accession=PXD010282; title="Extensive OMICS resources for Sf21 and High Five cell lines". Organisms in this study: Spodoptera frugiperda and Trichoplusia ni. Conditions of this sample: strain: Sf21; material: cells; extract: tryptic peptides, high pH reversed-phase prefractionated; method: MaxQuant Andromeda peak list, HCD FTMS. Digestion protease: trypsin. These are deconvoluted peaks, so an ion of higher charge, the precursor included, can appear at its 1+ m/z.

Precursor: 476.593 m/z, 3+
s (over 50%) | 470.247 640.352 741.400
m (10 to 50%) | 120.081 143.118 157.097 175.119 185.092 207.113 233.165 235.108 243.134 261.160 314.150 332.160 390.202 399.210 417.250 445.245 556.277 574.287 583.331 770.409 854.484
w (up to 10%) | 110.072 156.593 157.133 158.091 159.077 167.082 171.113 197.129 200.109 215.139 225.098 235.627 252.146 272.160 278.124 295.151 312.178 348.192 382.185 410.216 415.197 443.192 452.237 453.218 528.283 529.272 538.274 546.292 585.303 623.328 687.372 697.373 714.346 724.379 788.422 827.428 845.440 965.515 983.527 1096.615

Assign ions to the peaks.
175.119: y1
312.178: y2
156.593: y2++
399.210: y3
200.109: y3++
470.247: y4
235.627: y4++
583.331: y5
640.352: y6
741.400: y7
854.484: y8
983.527: y9
1096.615: y10
185.092: b2
332.160: b3
445.245: b4
574.287: b5
687.372: b6
788.422: b7
845.440: b8
158.091: y1-NH3
295.151: y2-NH3
382.185: y3-NH3
452.237: y4-H2O
453.218: y4-NH3
623.328: y6-NH3
724.379: y7-NH3
965.515: y9-H2O
167.082: b2-H2O
314.150: b3-H2O
556.277: b5-H2O
770.409: b7-H2O
827.428: b8-H2O
157.097: a2
417.250: a4
546.292: a5
143.118: internal-GI-CO
159.077: internal-TG
171.113: internal-GI
197.129: internal-IT-H2O
207.113: internal-SF-CO
215.139: internal-IT
225.098: internal-SH
233.165: internal-FL-CO
235.108: internal-SF
243.134: internal-LE
261.160: internal-FL
272.160: internal-ITG
348.192: internal-SFL
390.202: internal-FLE
110.072: Imm-H
120.081: Imm-F

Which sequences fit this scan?
PSFLEITGIASHR 0.99

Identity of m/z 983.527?
The ion y9 accounts for m/z 983.527: the last 9 residues (EITGIASHR), charge 1+.

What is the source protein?
SFRICE_000112 (SFRICE_000112, A0A2H1VZ07, Spodoptera frugiperda), residues 43 to 55 (other genes whose proteins hold it: 1).

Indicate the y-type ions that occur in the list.
y1, y2, y3, y4, y5, y6, y7, y8, y9 and y10.